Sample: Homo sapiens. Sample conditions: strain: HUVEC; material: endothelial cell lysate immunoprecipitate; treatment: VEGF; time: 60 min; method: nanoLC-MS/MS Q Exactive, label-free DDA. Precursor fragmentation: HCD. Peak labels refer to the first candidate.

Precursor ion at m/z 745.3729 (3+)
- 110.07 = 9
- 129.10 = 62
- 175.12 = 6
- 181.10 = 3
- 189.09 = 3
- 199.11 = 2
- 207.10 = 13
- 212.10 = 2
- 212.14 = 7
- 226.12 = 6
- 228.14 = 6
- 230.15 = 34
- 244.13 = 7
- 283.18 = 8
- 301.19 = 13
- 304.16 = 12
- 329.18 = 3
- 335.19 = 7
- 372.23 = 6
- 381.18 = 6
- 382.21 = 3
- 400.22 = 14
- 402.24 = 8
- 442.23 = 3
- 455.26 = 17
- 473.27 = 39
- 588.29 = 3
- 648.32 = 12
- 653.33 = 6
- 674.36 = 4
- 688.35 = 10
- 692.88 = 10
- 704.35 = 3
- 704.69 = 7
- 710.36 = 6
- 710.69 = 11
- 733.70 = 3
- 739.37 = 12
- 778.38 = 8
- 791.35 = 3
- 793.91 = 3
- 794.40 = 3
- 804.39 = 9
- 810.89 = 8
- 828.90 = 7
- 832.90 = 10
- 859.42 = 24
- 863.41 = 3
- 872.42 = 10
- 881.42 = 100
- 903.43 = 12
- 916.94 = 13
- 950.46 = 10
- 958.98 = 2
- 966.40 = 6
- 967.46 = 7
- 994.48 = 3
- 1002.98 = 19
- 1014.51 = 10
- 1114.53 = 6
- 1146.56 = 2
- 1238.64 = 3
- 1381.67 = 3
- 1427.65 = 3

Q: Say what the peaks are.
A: 207.10 -> y2, 335.19 -> y3, 648.32 -> y6, 859.42 -> y8, 1381.67 -> y14, 804.39 -> y16 2+, 832.90 -> y17 2+, 881.42 -> y18 2+, 916.94 -> y19 2+, 967.46 -> y20 2+, 1002.98 -> y21 2+, 230.15 -> b2, 301.19 -> b3, 402.24 -> b4, 473.27 -> b5, 1238.64 -> b14, 688.35 -> b15 2+, 793.91 -> b17 2+, 950.46 -> b20 2+, 1014.51 -> b21 2+, 189.09 -> y2-H2O, 872.42 -> y18-H2O 2+, 994.48 -> y21-NH3 2+, 212.14 -> b2-H2O, 283.18 -> b3-H2O, 455.26 -> b5-H2O, 228.14 -> b5-H2O 2+, 739.37 -> p-H2O 3+, 181.10 -> int PT-H2O, 199.11 -> int PT, 212.10 -> int PN, 226.12 -> int APG, 244.13 -> int DK, 329.18 -> int GGTL, 372.23 -> int KATA, 381.18 -> int PGPE, 442.23 -> int PTDK, 653.33 -> int PNPTDK, 110.07 -> Imm-H, 794.40 -> b17 2+ iso1

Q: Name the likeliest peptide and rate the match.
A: TKATAPGPEGGGTLHPNPTDKTS
Est. probability: 99%
Other contenders: none

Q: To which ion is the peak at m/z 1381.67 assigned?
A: You are looking at y14 at m/z 1381.67, which corresponds to the last 14 residues (GGGTLHPNPTDKTS), charge 1+.